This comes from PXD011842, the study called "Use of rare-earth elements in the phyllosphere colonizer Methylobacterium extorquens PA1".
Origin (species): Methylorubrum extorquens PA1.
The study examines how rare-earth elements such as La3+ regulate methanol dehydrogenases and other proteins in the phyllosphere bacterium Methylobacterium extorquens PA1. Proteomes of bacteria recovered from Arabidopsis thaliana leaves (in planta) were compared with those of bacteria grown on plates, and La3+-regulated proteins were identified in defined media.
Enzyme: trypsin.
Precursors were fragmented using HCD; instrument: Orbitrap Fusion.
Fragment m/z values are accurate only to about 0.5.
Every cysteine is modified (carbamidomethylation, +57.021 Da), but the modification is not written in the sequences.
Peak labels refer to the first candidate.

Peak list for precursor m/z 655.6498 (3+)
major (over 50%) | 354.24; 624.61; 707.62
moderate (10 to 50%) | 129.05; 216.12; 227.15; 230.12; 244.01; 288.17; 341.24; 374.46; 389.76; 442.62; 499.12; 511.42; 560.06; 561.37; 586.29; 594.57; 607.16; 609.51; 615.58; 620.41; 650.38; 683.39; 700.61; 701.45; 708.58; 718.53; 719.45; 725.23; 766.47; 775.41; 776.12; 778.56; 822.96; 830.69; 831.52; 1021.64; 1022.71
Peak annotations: 288.17 b(3) | 354.24 y(6)(2+) | 374.46 y(3) | 389.76 y(7)(2+) | 511.42 y(4) | 560.06 y(15)(3+) | 586.29 b(6)-H2O | 594.57 b(11)(2+) | 615.58 y(11)-H2O(2+) | 624.61 y(11)(2+) | 701.45 b(7)-NH3 | 707.62 y(6) | 708.58 y(6) iso1 | 718.53 b(7) | 719.45 b(7) iso1 | 725.23 y(13)(2+) | 766.47 y(14)-H2O(2+) | 775.41 y(14)(2+) | 778.56 y(7) | 830.69 y(15)-H2O(2+) | 1021.64 y(9)
Match: AN[Deamidated]TQTSNPENEAPVHVQK (98%)
Elemental formula: C81H129N25O32
Calculated mass: 1963.9235 Da